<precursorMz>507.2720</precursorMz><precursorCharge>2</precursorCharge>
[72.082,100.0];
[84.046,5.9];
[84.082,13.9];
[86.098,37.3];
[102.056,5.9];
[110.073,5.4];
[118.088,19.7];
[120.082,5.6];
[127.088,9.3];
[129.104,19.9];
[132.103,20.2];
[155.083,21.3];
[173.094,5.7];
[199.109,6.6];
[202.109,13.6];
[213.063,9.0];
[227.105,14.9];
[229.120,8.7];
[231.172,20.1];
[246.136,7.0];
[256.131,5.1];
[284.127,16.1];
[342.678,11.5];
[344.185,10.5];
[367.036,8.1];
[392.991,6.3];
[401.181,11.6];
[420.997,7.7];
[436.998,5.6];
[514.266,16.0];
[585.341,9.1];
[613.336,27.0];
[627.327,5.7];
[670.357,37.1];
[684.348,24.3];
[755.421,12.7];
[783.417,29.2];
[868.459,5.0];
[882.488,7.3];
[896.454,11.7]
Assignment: REDLVGPEV - confident
Modified residues: none; Calculated mass: 1012.5189 Da; Precursor mass error: +10.4 ppm; Intensity explained: 61%; Bond coverage: 5 of 8; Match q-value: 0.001; Protein match: Ras-specific guanine nucleotide-releasing factor RalGPS2 (RALGPS2, Q86X27); Protein positions: 297-305; Protein's organism: Homo sapiens
Interpreted peaks: 72.082 -> imm(V), 84.046 -> imm(E-H2O), 86.098 -> imm(L/I), 102.056 -> imm(E), 118.088 -> y1, 127.088 -> internal-GP-CO, 155.083 -> internal-GP, 199.109 -> internal-PE-CO, 227.105 -> internal-PE, 229.120 -> y2-H2O, 284.127 -> internal-GPE, 344.185 -> y3, 401.181 -> b3, 514.266 -> b4, 585.341 -> a5, 613.336 -> b5, 670.357 -> b6, 868.459 -> a8, 896.454 -> b8

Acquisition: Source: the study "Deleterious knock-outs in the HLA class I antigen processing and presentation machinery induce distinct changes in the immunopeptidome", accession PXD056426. Sample source (organism): Homo sapiens. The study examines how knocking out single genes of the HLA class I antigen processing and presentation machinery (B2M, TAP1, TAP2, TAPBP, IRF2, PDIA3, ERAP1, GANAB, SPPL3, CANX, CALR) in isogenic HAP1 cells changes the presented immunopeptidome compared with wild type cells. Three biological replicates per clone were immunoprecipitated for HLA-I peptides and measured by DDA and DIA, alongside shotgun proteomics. Sample conditions: strain: HAP1; material: cultured cells; extract: HLA class I immunopeptides (W6/32 immunoprecipitation). Measurement was carried out with no protease digestion. Run on Q Exactive HF, fragmented with HCD.